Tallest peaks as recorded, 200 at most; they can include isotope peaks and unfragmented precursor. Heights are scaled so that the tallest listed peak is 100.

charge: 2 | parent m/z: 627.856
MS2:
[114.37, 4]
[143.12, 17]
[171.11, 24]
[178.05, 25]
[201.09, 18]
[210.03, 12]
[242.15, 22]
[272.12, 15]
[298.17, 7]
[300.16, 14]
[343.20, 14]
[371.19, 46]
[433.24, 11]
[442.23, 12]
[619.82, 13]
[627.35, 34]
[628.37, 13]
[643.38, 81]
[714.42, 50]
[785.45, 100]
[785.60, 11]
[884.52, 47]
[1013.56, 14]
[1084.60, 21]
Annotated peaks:
* 433.24 = y4
* 643.38 = y6 +PL
* 714.42 = y7 +A
* 785.45 = y8 +A
* 884.52 = y9 +V
* 1013.56 = y10 +E
* 1084.60 = y11 +A
* 171.11 = b2 +VA
* 242.15 = b3 +A
* 371.19 = b4 +E
* 143.12 = a2
* 343.20 = a4
* 201.09 = internal AE
* 272.12 = internal AAE
* 298.17 = internal PLS
* 300.16 = internal AEV
Top hit: VAAEVAAPLSQAK
Probability: 99%
Modified residues: none
Elemental formula: C55H95N15O18
Matched intensity: 80%
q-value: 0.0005
Source protein: Flotillin-1 (Flo1, O61491)
Protein's organism: Drosophila melanogaster
Precursor neutral mass: 1253.697 Da
Order not shown by the fragments: V1-A2, P8-L9, S10-K13

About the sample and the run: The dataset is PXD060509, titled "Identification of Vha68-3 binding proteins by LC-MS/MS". The biological material was derived from Drosophila melanogaster. The study identifies proteins that bind Vha68-3 in Drosophila S2 cells. HA-tagged Vha68-3 was expressed and immunoprecipitated with anti-HA beads, and bound proteins were identified by label-free LC-MS/MS and compared with a control immunoprecipitation. Sample details: strain: S2 cell line; material: cells; extract: anti-HA immunoprecipitate, in-gel digest. Digestion enzyme: trypsin. Spectrometer: Orbitrap Fusion Lumos. These are deconvoluted peaks, so an ion of higher charge, the precursor included, can appear at its 1+ m/z.